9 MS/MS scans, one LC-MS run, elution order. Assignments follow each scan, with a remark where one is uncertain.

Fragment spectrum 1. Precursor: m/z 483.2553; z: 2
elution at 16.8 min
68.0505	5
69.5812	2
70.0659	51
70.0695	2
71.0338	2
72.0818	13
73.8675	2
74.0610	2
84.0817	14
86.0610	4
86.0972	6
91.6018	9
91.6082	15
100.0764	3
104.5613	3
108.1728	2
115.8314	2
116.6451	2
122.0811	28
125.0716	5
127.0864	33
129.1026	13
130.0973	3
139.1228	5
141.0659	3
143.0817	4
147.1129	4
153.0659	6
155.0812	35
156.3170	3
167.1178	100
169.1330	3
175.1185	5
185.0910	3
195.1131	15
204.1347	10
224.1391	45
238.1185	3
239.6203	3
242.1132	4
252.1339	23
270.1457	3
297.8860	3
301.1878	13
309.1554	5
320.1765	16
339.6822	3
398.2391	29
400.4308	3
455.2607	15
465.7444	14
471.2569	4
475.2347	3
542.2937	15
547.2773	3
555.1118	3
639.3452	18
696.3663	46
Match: GP(+15.99)VGPSGPPGK
Certainty: 50%
Close rivals: none of these (prob. 50%)
What each peak is:
70.07: immonium P
72.08: immonium V
84.08: immonium K-NH3
129.10: y1-H2O
143.08: a2
147.11: y1
153.07: b2-H2O
204.13: y2
242.11: int(GPS)
252.13: b3-H2O
270.15: b3
301.19: y3
309.16: b4-H2O
320.18: y7++
339.68: y8-H2O++
398.24: y4
455.26: y5
542.29: y6
639.35: y7
696.37: y8

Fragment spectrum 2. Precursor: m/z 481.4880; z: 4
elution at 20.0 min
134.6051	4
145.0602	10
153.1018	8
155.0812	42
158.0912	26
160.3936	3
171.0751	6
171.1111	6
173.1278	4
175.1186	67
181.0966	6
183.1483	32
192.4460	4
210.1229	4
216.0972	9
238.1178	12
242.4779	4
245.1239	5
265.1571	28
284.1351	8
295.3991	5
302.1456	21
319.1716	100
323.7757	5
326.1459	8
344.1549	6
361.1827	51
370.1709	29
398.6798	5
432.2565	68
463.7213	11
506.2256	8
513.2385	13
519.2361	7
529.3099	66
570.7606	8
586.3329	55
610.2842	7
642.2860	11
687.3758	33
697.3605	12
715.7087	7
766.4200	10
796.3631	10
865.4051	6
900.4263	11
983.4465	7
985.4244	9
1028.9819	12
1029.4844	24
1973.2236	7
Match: GERGPP(+15.99)GESGAAGPTGPIGSR
Certainty: 40%
Close rivals: GERGP(+15.99)PGESGAAGPTGPIGSR (prob. 35%); none of these (prob. 25%)
The peaks do not settle the modification site.
What each peak is (best match):
145.06: int(SG)
155.08: int(GP)
158.09: y1-NH3
171.08: int(P(+15.99)G)
171.11: int(IG)
175.12: y1
216.10: int(SGA)
245.12: y2-NH3
265.16: y5++
302.15: y3-NH3
319.17: y3
326.15: b3-NH3
398.68: b8++
432.26: y4
506.23: b11++
529.31: y5
586.33: y6
610.28: b6
687.38: y7
766.42: y8-H2O
796.36: b8

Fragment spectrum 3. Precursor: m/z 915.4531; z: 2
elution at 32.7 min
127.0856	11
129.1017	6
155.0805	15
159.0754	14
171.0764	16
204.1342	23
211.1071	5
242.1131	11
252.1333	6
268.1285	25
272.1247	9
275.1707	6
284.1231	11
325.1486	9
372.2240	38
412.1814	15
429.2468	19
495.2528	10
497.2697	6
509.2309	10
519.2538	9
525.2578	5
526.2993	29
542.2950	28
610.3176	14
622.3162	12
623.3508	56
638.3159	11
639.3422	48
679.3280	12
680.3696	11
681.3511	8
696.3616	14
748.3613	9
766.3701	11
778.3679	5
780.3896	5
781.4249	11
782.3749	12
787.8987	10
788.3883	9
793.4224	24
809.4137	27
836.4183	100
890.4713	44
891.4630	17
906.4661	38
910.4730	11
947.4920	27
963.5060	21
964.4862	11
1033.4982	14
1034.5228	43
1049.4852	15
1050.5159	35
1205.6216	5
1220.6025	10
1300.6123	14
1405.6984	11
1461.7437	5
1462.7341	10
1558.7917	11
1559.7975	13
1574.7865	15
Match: TGPP(+15.99)GPSGISGPP(+15.99)GPP(+15.99)GPAGK
Certainty: 50%
Close rivals: TGPP(+15.99)GPSGISGP(+15.99)P(+15.99)GPPGPAGK (prob. 10%); none of these (prob. 40%)
The peaks do not settle the modification site.
What each peak is (best match):
127.09: int(GP-CO)
129.10: y1-H2O
155.08: int(GP)
159.08: b2
171.08: int(P(+15.99)G)
204.13: y2
211.11: int(PP(+15.99))
242.11: int(GPS)
268.13: int(GPP(+15.99))
275.17: y3
325.15: int(GPP(+15.99)G)
372.22: y4
412.18: int(P(+15.99)GPSG)
429.25: y5
525.26: y6-NH3
542.30: y6
622.32: y7-NH3
639.34: y7
679.33: y8-NH3
696.36: y8
780.39: b9
787.90: y18++
809.41: y9
836.42: y19++
906.47: y10
963.51: y11
1033.50: y12-NH3
1050.52: y12
1461.74: y17
1574.79: y18

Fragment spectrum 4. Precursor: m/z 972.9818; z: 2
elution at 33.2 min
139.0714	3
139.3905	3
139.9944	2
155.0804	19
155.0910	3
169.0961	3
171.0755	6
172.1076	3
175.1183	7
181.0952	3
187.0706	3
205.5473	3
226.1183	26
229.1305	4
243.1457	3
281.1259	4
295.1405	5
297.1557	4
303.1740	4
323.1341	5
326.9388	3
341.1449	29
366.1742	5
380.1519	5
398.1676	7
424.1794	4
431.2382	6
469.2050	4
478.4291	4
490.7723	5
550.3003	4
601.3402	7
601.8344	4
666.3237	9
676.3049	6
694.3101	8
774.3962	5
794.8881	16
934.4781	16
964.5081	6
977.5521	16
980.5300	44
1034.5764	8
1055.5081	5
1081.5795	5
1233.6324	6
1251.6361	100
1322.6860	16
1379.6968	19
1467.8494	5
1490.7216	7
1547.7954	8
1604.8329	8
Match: PGADGPAGAPGTPGPQGISGQR
Certainty: 90%
Matched intensity: 57%; Stretches of unproven order: P1-G2, P6-A7, P10-G20
What each peak is:
155.08: b2
169.10: int(PA)
175.12: y1
187.07: int(AD)
226.12: b3
297.16: int(PAGA)
303.17: y2
323.13: b4-H2O
341.14: b4
380.15: b5-H2O
398.17: b5
550.30: int(PGPQGI)
676.30: b9-H2O
694.31: b9
774.40: y17++
1233.63: y13-H2O
1251.64: y13
1322.69: y14
1379.70: y15
1547.80: y17
1604.83: y18

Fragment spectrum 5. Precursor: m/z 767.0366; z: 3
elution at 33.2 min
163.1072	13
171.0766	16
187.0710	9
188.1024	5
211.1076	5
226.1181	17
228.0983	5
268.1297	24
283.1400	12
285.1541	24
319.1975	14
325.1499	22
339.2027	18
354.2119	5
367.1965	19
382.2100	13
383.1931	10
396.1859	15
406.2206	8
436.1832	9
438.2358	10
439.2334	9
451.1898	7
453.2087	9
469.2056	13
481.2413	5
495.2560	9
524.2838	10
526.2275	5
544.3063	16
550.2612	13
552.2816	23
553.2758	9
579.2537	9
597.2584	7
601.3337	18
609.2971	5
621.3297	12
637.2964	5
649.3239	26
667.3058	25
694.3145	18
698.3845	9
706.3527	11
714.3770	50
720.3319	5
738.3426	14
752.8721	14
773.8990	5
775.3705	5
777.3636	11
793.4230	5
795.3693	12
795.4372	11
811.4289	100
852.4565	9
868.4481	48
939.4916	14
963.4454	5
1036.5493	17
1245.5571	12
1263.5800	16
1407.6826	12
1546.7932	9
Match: no reliable match

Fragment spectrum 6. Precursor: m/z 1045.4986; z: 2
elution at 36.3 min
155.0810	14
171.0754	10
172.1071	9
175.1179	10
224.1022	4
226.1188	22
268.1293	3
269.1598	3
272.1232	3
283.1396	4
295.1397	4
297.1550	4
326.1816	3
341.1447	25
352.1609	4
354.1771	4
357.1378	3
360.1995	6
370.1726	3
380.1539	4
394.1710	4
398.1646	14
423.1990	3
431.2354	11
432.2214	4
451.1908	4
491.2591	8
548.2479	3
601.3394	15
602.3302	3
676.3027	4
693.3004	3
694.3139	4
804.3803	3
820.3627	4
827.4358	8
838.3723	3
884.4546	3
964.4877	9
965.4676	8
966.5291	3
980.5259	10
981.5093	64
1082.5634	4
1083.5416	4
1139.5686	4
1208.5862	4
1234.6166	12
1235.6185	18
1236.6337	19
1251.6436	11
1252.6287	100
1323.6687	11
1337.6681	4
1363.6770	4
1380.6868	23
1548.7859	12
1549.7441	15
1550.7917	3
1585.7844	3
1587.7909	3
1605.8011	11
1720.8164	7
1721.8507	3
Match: GSPGADGPAGAPGTPGPQ(+0.98)GISGQR
Certainty: 75%
Close rivals: none of these (prob. 25%)
What each peak is:
175.12: y1
224.10: b3-H2O
226.12: int(PGA)
283.14: int(GPAG)
297.16: int(PAGA)
341.14: int(PGAD)
352.16: b5-H2O
360.20: y3
370.17: b5
398.16: int(PGADG)
820.36: b11-H2O
838.37: b11
1234.62: y13-H2O
1235.62: y13-H2O isotope
1252.63: y13
1323.67: y14
1380.69: y15
1548.79: y17
1587.79: y18-H2O
1605.80: y18
1720.82: y19

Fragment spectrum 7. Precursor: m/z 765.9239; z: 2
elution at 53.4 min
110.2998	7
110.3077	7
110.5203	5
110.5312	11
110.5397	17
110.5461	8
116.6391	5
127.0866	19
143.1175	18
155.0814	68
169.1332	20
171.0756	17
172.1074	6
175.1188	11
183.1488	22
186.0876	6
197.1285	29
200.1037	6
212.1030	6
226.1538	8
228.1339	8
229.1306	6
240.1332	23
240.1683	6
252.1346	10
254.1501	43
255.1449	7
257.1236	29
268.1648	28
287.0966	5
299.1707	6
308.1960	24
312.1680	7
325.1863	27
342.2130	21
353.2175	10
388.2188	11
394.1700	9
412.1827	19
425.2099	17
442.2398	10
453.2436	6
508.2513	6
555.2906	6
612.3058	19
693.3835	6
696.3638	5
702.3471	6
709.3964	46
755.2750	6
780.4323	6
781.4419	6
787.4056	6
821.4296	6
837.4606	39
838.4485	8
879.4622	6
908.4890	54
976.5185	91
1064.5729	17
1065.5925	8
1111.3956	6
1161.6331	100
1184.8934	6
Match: GAAGLPGVAGAPGLP(+15.99)GPR
Certainty: 75%
Close rivals: none of these (prob. 25%)
What each peak is:
127.09: int(PG-CO)
155.08: int(PG)
171.08: int(P(+15.99)G)
172.11: a3
175.12: y1
200.10: b3
228.13: int(GVA)
229.13: a4
254.15: int(PGV)
255.14: y2-NH3
257.12: b4
268.16: int(GLP)
299.17: int(VAGA)
312.17: y3-NH3
325.19: int(GLPG)
425.21: y4-NH3
442.24: y4
453.24: int(PGVAGA)
693.38: y16-NH3++
709.40: y7
780.43: y8
781.44: y8 isotope
837.46: y9
908.49: y10
976.52: b13
1064.57: y12
1161.63: y13

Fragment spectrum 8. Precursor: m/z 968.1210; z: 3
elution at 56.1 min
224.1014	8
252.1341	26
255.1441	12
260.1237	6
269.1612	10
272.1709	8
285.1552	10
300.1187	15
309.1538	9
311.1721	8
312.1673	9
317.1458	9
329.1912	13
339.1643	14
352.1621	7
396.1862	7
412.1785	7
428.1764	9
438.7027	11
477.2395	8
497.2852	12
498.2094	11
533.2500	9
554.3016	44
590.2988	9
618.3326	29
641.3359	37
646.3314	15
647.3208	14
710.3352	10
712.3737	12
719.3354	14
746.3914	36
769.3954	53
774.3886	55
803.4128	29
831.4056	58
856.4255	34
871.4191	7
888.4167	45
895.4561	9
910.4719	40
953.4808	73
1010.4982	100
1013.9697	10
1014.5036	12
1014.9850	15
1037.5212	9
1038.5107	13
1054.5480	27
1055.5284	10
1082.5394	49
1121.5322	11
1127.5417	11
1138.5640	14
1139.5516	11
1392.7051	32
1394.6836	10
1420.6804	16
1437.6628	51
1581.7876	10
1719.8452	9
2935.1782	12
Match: DRGFSGIQGPPGAPGSPGEQGPSGASGPAGPR
Certainty: 90%
Matched intensity: 40%; Stretches of unproven order: D1-G15, S16-E19, P28-A29, P31-R32
What each peak is:
252.13: int(GPP)
255.14: y2-NH3
272.17: y2
309.15: int(GPPG)
312.17: y3-NH3
329.19: y3
339.16: int(PGSP)
396.19: int(PGSPG)
477.24: y11++
497.29: y5
554.30: y6
641.34: y7
712.37: y8
769.40: y9
856.43: y10
953.48: y11
1010.50: y12
1014.99: b22-H2O++
1121.53: y13-NH3
1138.56: y13
1394.68: b15

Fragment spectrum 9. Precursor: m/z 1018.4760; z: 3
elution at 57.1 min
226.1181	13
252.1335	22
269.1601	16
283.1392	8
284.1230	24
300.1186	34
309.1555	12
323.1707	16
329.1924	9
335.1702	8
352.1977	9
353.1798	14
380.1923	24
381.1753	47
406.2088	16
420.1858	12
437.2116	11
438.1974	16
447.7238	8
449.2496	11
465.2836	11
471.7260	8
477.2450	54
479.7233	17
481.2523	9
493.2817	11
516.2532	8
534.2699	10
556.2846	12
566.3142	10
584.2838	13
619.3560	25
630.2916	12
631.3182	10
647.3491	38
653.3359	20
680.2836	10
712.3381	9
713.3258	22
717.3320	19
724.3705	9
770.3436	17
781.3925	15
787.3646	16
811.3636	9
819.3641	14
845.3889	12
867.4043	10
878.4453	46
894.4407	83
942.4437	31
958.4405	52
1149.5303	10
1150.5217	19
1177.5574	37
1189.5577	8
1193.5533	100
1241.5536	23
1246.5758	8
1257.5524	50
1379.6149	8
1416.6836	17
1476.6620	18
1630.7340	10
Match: GIPGPPGSPGPQGFQGPPGEPGEPGSSGPM(+15.99)GPR selected as M+1
Certainty: 35%
Close rivals: GIPGPPGSPGPQGFQGPPGEPGEPGSSGP(+15.99)MGPR selected as M+1 (prob. 15%); none of these (prob. 50%)
The peaks do not settle the modification site.
What each peak is (best match):
329.19: y3
447.72: y10-CH4SO++
479.72: y10++
653.34: y7-CH4SO
717.33: y7
811.36: y17++
894.44: y10-CH4SO
958.44: y10
1177.56: y13-CH4SO
1241.55: y13

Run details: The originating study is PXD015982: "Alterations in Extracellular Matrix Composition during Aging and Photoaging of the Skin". Protease: trypsin. MS/MS on LTQ Orbitrap Velos, fragmentation by HCD.